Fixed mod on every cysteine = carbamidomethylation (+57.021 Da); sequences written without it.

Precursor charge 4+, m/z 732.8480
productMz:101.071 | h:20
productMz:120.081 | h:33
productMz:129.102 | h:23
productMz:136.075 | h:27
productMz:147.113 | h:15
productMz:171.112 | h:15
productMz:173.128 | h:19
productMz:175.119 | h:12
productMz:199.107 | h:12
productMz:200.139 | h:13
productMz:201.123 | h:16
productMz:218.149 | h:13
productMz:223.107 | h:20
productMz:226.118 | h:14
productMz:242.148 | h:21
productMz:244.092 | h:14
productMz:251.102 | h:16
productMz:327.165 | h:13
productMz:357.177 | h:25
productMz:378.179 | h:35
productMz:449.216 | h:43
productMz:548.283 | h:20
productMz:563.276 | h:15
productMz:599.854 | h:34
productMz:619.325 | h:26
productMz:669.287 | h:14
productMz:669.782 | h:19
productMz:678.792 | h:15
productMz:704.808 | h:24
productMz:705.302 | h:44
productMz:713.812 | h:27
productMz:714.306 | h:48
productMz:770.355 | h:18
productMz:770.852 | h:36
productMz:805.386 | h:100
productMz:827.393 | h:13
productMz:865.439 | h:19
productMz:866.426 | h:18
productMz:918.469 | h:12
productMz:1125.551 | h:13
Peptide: TPGAVNACHLSCSALLQDNIADAVACAK at M+1, probability 80%; TPGAVN[+0.9840]ACHLSCSALLQDNIADAVACAK, probability 5%; another sequence or form, probability 15%
A deamidated peptide is hard to tell from a heavier isotope of the unmodified one.
Neutral mass: 2927.363 Da (M+1 peak)
Fragment matches, taking the likeliest candidate: 147.113: y1 | 218.149: y2 | 378.179: y3 | 449.216: y4 | 548.283: y5 | 619.325: y6 | 805.386: y8 | 918.469: y9 | 199.107: b2 | 327.165: b4 | 713.812: b14²⁺ | 770.355: b15²⁺ | 129.102: y1-H2O | 200.139: y2-H2O | 201.123: y2-NH3 | 669.287: b13-H2O²⁺ | 669.782: b13-NH3²⁺ | 704.808: b14-H2O²⁺ | 705.302: b14-NH3²⁺ | 171.112: a2 | 226.118: internal PGA | 242.148: internal LQ | 244.092: internal QD | 357.177: internal LQD | 101.071: imm Q | 770.852: b15²⁺ isotope

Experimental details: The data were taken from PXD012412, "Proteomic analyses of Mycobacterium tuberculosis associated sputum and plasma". Species listed for the study: Mycobacterium tuberculosis and Homo sapiens. Conditions of this sample: extract: FASP tryptic digest. Digestion enzyme: trypsin. Spectra from Q Exactive, fragmentation method HCD.